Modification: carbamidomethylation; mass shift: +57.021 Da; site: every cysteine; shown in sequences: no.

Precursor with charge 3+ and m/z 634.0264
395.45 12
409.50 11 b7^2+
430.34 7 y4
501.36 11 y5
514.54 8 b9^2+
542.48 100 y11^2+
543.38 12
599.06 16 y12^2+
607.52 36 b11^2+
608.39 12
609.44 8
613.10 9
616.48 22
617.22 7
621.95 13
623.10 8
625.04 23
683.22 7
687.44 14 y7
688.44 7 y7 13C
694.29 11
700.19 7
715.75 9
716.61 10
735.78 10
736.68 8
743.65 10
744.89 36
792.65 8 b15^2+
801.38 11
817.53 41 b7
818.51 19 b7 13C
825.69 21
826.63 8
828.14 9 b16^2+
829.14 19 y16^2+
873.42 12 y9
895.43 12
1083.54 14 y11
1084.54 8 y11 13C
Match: DKLIHPIPIGEGEALAAR, 99%
Elemental formula: C85H142N24O25
Theoretical neutral mass: 1899.0578 Da
Share of listed intensity explained: 54%
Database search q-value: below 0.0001

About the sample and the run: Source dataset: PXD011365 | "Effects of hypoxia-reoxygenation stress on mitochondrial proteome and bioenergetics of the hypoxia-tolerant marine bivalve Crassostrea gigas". The biological material was derived from Magallana gigas. The proteins had been digested by trypsin. Fragment masses are of low resolution, good to about 0.5 m/z.